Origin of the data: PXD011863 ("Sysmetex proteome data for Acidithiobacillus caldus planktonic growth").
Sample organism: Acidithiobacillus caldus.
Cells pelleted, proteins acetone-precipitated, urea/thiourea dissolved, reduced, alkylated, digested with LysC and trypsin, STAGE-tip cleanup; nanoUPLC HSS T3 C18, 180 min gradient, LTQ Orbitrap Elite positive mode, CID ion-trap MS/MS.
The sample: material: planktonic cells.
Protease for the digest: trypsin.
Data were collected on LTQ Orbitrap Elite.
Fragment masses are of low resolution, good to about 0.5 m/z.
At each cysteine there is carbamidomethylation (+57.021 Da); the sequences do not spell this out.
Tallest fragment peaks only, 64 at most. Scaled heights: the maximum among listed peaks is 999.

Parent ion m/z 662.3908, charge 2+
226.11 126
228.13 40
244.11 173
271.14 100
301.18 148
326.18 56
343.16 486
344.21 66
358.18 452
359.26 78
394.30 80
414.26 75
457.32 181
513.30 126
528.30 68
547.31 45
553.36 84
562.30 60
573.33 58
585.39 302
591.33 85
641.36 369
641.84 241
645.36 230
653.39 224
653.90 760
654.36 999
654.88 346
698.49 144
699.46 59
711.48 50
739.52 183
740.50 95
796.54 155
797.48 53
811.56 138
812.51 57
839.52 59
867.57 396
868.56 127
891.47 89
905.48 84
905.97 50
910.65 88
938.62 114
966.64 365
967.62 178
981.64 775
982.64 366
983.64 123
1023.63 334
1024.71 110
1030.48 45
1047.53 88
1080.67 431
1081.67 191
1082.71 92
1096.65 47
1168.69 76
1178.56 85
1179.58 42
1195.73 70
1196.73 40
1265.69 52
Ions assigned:
226.11: y2-H2O
228.13: b2
244.11: y2
301.18: y3
326.18: b3-NH3
343.16: b3
358.18: y4
359.26: y4 iso1
414.26: b4
457.32: y5
513.30: b5
528.30: y6
585.39: y7
653.39: precursor-H2O^2+
654.36: precursor-NH3^2+
698.49: y8
699.46: y8 iso1
711.48: a7
739.52: b7
740.50: b7 iso1
796.54: b8
797.48: b8 iso1
811.56: y9
812.51: y9 iso1
839.52: a9
867.57: b9
868.56: b9 iso1
910.65: y10
938.62: a10
966.64: b10
967.62: b10 iso1
981.64: y11
982.64: y11 iso1
1023.63: b11
1024.71: b11 iso1
1080.67: b12
1081.67: b12 iso1
1096.65: y12
Best match: RADAVLLGAVGGPK
Posterior probability: 99%
Next best: none
Mods: none; Elemental formula: C58H102N18O17; Calculated mass: 1322.7670 Da; Error: +0.0 ppm; Explained intensity: 70%; Bond coverage: 11 of 13; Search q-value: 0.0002; Protein match: 3-isopropylmalate dehydrogenase (leuB, A0A1E7YRG8); Precursor neutral mass: 1322.767 Da; Order taken from the database: R1-A2, P13-K14